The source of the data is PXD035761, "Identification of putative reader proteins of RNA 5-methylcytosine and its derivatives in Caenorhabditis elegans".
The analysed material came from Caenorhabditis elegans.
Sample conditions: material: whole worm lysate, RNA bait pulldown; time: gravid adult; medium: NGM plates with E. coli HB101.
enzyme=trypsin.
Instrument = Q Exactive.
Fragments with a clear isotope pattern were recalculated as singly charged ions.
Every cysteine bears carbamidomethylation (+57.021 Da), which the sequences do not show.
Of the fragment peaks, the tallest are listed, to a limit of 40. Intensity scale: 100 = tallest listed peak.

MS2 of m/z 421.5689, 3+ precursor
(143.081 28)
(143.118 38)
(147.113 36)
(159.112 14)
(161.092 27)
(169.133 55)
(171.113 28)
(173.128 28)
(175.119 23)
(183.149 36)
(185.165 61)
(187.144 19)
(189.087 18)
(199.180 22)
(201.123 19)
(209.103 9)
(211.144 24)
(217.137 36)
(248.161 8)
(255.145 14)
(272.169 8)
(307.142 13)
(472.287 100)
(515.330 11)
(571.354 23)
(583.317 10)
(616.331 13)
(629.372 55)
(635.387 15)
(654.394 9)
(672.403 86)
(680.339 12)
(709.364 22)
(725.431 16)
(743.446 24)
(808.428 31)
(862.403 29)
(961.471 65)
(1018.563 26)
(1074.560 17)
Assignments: 147.113 y1, 709.364 y5, 808.428 y6, 1018.563 y8, 217.137 a2
Ranked matches:
  IMPLVENYRK - strong, 90%
Modifications: none
Elemental formula: C57H95N15O15S
Theoretical neutral mass: 1261.6853 Da
Explained intensity: 13%
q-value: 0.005
Source protein: Structural maintenance of chromosomes protein 5 (smc-5, Q18237)
Neutral mass: 1261.685 Da